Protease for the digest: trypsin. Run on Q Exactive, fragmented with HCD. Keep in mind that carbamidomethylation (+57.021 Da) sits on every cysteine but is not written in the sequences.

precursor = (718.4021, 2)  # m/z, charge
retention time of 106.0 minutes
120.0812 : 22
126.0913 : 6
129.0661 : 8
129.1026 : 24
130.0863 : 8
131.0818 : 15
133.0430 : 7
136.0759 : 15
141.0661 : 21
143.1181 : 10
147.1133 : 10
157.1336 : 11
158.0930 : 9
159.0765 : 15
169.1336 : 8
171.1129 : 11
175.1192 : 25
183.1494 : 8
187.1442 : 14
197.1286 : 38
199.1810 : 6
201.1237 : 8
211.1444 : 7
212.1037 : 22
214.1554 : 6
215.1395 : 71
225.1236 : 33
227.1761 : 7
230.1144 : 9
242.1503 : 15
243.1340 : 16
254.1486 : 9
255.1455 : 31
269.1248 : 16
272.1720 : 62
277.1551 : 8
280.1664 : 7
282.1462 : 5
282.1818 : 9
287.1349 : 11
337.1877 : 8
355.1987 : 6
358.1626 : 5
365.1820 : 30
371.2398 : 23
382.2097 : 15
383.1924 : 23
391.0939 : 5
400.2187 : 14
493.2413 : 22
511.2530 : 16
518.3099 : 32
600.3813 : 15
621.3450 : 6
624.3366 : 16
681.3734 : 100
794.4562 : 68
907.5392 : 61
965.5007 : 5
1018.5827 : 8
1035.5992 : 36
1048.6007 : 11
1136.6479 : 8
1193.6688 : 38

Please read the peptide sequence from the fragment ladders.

The 2+ precursor ion, m/z 718.4021, has neutral mass 1434.790 Da.

y series, reading in from the C-terminus, initial value water plus a proton (19.018):
y1 175.1192: +156.1014 = R
y2 272.1720: +97.0528 = P
y3 371.2398: +99.0678 = V
y4 518.3099: +147.0701 = F
y5 681.3734: +163.0635 = Y
y6 794.4562: +113.0828 = L/I
y7 907.5392: +113.0830 = L/I
y8 1035.5992: +128.0600 = Q
y9 1136.6479: +101.0487 = T
y10 1193.6688: +57.0209 = G
Last y ion to MH+: 242.13 = perhaps E + L/I, or K + N (order unknown)

The steps fix (242.13 Da)GTQLLYFVPR, where a mass stands for residues that they leave open. Read L as L or I.

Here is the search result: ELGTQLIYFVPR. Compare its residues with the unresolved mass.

EL weighs 242.127, for the gap of 242.13.
The peptide's calculated mass is 1434.787 Da.

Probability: 0.99
Ion assignments: y5 681.3734; a2 215.1395; y6 794.4562; y2 272.1720; y7 907.5392; y10 1193.6688; internal VP 197.1286; y8 1035.5992; b2-H2O 225.1236; y4 518.3099; y2-NH3 255.1455; y1 175.1192; y3 371.2398; b4-H2O 383.1924; imm(F) 120.0812; internal TQ-H2O 212.1037; internal GT-H2O 141.0661; internal GTQ-H2O 269.1248; b2 243.1340; b5-H2O 511.2530; b6-H2O 624.3366; internal GT-CO 131.0818; internal GT 159.0765; imm(Y) 136.0759; internal QL 242.1503; internal LGTQ 400.2187; internal LG 171.1129; internal GTQ 287.1349; internal LG-CO 143.1181; internal TQ 230.1144; y1-NH3 158.0930; y9 1136.6479; internal IY 277.1551; internal VP-CO 169.1336; internal LI 227.1761; internal QL-CO 214.1554; internal LI-CO 199.1810; b3-H2O 282.1462